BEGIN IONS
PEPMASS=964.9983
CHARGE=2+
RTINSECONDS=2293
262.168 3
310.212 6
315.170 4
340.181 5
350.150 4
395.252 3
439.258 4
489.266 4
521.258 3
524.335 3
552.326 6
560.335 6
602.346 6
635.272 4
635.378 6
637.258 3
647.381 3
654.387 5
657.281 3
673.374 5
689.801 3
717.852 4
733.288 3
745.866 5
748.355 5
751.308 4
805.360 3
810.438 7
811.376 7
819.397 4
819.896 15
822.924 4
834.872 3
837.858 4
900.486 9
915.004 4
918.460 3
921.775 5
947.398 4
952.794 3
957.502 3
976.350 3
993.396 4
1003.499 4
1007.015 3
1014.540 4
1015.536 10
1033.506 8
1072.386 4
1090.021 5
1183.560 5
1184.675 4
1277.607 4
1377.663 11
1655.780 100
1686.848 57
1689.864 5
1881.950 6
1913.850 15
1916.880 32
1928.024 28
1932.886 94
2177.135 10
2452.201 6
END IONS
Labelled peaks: 489.266 y4; 602.346 y5; 1003.499 y9; 1377.663 y13; 745.866 y14(2+); 1686.848 y16; 900.486 y17(2+); 340.181 b3; 439.258 b4; 635.378 b6-18
ID: ELPVITGSENESAIDINK (80%)
Observed mass: 1927.982 Da

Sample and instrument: Taxonomy: Flavobacterium johnsoniae. The proteins underwent trypsin digestion. The experiment used timsTOF Pro as its mass spectrometer.